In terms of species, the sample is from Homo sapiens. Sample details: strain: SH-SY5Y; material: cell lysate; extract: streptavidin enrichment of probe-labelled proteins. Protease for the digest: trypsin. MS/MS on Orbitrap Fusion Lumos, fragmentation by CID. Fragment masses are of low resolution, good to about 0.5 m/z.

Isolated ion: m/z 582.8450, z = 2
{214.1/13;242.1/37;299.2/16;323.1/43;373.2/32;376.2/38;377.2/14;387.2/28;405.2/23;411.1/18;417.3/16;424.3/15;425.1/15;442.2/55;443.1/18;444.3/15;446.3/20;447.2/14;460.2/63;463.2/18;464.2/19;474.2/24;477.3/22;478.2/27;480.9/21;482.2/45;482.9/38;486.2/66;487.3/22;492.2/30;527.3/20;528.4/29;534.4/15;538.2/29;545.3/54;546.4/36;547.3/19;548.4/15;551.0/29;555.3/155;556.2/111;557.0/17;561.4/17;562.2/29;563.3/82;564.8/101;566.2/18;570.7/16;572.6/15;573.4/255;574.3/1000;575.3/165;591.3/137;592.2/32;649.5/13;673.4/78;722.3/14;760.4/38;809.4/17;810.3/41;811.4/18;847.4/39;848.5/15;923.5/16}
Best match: FGISSVPTK(tmt) (near certain, 99%)
Modifications: a TMT 6/10/11-plex tag on K9; Formula: C51[13C]4H90N11[15N]O15; Error: +0.1 ppm; Intensity explained: 19%; Source protein: SAP domain-containing ribonucleoprotein (SARNP, P82979); Protein positions: 127-135; Organism: Homo sapiens
Peak assignments:
{214.1/13 [?];242.1/37 [?];299.2/16 [?];323.1/43 [?];373.2/32 [?];376.2/38 [y1];377.2/14 [y1+i];387.2/28 [b4-H2O];405.2/23 [b4];411.1/18 [?];417.3/16 [?];424.3/15 [?];425.1/15 [?];442.2/55 [?];443.1/18 [?];444.3/15 [?];446.3/20 [?];447.2/14 [?];460.2/63 [y2-NH3];463.2/18 [?];464.2/19 [?];474.2/24 [b5-H2O];477.3/22 [y2];478.2/27 [?];480.9/21 [y7(2+)];482.2/45 [?];482.9/38 [?];486.2/66 [?];487.3/22 [?];492.2/30 [b5];527.3/20 [?];528.4/29 [?];534.4/15 [?];538.2/29 [?];545.3/54 [?];546.4/36 [?];547.3/19 [?];548.4/15 [?];551.0/29 [?];555.3/155 [?];556.2/111 [?];557.0/17 [?];561.4/17 [?];562.2/29 [?];563.3/82 [a6];564.8/101 [?];566.2/18 [?];570.7/16 [?];572.6/15 [?];573.4/255 [?];574.3/1000 [?];575.3/165 [?];591.3/137 [b6];592.2/32 [b6+i];649.5/13 [?];673.4/78 [y4];722.3/14 [?];760.4/38 [y5];809.4/17 [?];810.3/41 [?];811.4/18 [?];847.4/39 [y6];848.5/15 [y6+i];923.5/16 [?]}